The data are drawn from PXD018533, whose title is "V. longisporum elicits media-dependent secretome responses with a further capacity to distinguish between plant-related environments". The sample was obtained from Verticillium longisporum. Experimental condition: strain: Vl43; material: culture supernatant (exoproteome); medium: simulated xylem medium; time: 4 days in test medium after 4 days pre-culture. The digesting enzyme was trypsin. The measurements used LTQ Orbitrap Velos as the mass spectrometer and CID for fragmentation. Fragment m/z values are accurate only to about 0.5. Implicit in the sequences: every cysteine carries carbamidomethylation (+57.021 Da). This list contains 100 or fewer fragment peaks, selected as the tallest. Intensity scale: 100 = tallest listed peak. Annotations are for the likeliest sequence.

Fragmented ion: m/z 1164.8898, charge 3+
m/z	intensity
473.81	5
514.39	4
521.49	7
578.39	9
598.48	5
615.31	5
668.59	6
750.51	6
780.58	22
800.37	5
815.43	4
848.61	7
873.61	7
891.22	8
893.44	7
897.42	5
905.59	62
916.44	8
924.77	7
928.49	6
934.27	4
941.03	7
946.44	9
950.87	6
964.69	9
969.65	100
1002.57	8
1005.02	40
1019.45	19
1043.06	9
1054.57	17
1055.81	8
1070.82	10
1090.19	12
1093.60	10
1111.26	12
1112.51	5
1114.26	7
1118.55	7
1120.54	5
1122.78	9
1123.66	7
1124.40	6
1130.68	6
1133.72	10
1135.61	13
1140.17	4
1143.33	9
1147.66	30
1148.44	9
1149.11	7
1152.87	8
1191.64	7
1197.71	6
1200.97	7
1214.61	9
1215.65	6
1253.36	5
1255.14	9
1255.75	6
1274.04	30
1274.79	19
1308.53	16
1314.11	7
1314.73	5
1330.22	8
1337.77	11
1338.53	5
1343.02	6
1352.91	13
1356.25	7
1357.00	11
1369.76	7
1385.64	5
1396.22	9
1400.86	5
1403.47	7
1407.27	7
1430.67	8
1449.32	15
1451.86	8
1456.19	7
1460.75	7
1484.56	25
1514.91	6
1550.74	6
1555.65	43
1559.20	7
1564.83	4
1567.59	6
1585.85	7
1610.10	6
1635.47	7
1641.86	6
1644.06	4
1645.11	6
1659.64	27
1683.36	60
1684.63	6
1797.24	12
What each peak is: y5 = 578.39, y8 +ITT = 893.44, y9 +A = 964.69, y16++ = 905.59, y17++ +A = 941.03, y18++ +G = 969.65, y19++ +A = 1005.02, y20++ +V = 1054.57, y21++ +A = 1090.19, y25++ = 1274.04, y29++ = 1559.20, b12 = 1385.64, b13 +V = 1484.56, b14 +A = 1555.65, b20++ = 1070.82, b22++ +IF = 1200.97, b25++ +QAI = 1357.00, b31++ = 1659.64, b27-H2O++ = 1449.32, b7 or y9-H2O = 946.44
Peptide: DIFYDEYPAAEAVAGANPVM[Oxidation]IFQAITTGQM[Oxidation]AR - 98%
Molecular formula: C155H234N38O50S2
Error: +2.8 ppm
Cleavages seen: 15 of 31
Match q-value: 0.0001
Order not shown by the fragments: D1-F3, Y4-Y7, P8-E11, N17-M20, I21-F22, G28-A31